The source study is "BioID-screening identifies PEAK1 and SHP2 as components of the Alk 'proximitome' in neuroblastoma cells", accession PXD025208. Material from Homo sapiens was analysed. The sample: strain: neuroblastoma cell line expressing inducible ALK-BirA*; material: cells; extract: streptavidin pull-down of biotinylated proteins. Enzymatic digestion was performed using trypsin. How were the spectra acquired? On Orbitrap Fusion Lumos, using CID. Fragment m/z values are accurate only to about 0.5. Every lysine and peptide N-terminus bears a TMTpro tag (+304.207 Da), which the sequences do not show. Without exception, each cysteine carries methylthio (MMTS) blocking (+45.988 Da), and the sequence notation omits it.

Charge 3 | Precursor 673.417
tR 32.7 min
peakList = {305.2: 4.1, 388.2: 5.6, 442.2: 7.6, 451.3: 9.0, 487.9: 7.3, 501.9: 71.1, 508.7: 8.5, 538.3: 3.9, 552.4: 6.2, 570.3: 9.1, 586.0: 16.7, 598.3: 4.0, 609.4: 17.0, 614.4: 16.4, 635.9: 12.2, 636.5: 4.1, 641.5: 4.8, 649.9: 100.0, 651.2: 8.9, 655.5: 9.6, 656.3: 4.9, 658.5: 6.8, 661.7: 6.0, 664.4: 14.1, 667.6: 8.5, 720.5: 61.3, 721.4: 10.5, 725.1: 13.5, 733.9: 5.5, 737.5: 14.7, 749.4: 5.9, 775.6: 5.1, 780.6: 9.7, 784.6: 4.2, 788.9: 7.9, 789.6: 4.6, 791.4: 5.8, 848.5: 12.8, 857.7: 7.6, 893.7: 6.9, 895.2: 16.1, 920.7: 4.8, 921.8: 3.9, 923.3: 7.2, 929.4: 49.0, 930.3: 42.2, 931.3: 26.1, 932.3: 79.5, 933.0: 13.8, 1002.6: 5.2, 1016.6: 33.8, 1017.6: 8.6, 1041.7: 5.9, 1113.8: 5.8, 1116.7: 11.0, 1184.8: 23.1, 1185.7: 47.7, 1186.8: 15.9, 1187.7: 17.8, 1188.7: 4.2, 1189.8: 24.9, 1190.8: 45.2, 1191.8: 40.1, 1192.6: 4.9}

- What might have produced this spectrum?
  HQKPAGAPATK (99%)

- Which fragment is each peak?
  442.2 is b1, 451.3 is y1, 501.9 is b3^2, 508.7 is y8^2, 570.3 is b2, 586.0 is b5^2, 614.4 is b6^2, 649.9 is b7^2, 667.6 is parent-H2O^3, 720.5 is y4, 721.4 is y4+i, 725.1 is y9^2 or b9-H2O^2, 733.9 is b9^2, 775.6 is b10-H2O^2, 784.6 is b10^2, 788.9 is y10^2, 791.4 is y5, 848.5 is y6, 1002.6 is b3, 1016.6 is y8, 1017.6 is y8+i

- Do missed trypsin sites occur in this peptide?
  Zero.